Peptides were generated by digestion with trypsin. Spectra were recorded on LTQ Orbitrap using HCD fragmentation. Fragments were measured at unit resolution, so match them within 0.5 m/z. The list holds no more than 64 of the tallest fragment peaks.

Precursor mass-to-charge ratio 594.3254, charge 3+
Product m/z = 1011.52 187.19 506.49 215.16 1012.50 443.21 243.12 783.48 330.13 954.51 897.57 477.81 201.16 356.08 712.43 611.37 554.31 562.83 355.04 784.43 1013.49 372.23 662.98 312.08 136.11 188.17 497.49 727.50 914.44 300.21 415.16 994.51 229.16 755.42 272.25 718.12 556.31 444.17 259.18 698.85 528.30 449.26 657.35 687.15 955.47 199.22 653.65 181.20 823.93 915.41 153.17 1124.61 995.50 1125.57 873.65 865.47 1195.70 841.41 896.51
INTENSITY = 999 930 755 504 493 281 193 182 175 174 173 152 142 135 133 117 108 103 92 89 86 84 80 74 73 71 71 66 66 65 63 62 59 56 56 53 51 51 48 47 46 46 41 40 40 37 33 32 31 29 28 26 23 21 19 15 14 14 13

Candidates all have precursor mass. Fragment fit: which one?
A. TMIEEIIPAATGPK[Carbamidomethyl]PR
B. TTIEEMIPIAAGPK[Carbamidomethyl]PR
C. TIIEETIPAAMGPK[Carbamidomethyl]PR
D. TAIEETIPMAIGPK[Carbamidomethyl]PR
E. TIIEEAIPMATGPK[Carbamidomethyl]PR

E = TIIEEAIPMATGPK[Carbamidomethyl]PR. b and y ions matched: 10 for A, 7 for B, 14 for C, 7 for D and 18 for E.

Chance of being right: 0.85
Fragment ions: a(2) at 187.19 | b(2) at 215.16 | y(2) at 272.25 | a(3) at 300.21 | y(9)++ at 506.49 | y(4) at 554.31 | y(10)++ at 562.83 | y(5) at 611.37 | b(6) at 657.35 | y(6) at 712.43 | y(13)++ at 727.50 | b(14)++ at 755.42 | y(7) at 783.48 | y(7) isotope at 784.43 | y(8)-NH3 at 897.57 | y(8) at 914.44 | y(8) isotope at 915.41 | y(9)-NH3 at 994.51 | y(9)-NH3 isotope at 995.50 | y(9) at 1011.52 | y(9) isotope at 1012.50 | y(10) at 1124.61 | y(10) isotope at 1125.57 | y(11) at 1195.70